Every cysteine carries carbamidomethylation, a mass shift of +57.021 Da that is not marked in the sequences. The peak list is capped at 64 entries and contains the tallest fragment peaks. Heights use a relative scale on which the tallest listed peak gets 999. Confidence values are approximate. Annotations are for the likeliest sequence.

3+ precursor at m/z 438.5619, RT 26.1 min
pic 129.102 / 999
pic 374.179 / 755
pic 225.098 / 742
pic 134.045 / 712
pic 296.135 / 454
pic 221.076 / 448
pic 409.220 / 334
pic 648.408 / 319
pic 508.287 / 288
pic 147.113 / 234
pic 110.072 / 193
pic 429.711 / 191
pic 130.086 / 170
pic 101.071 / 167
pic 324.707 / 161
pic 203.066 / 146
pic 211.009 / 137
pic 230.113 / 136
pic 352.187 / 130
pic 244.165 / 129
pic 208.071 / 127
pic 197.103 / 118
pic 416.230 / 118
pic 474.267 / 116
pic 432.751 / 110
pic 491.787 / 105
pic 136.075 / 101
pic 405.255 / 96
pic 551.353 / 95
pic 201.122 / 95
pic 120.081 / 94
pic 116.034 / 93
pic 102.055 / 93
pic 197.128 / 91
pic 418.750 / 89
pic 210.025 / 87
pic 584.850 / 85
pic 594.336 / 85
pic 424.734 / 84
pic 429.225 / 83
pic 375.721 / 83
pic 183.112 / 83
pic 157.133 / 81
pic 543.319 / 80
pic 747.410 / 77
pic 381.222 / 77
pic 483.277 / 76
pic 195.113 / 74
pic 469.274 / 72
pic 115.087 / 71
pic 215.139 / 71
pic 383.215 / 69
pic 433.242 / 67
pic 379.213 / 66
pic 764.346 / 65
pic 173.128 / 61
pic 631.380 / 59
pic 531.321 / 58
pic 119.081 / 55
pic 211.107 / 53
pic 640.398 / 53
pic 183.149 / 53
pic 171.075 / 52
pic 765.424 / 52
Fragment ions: 101.071 = immonium Q; 102.055 = immonium E; 110.072 = immonium H; 116.034 = y1-H2O+; 134.045 = y1+; 197.103 = a2+; 203.066 = y2-H2O+; 221.076 = y2+; 225.098 = b2+; 296.135 = b3+; 381.222 = a4+; 383.215 = b7++; 409.220 = b4+; 432.751 = b8++; 474.267 = b9-H2O++; 483.277 = b9++; 508.287 = b5+; 747.410 = b7-H2O+; 765.424 = b7+
What it could be: {"SHAIVKEVTQSD": 0.99}
Mods: none; Formula: C55H92N16O21; Share of listed intensity explained: 42%; Backbone bonds with an ion: 9 of 11; From protein: Neurofilament medium polypeptide (NEFM, P07197); Organism: Homo sapiens; Order not shown by the fragments: S1-H2, K6-E7

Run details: Organism of origin: Homo sapiens. Sample details: material: brain; extract: sarkosyl-insoluble fraction; clinical group: Parkinson's disease; method: label-free LC-MS/MS, Q Exactive Plus. The digestion used trypsin. Fragmented by HCD.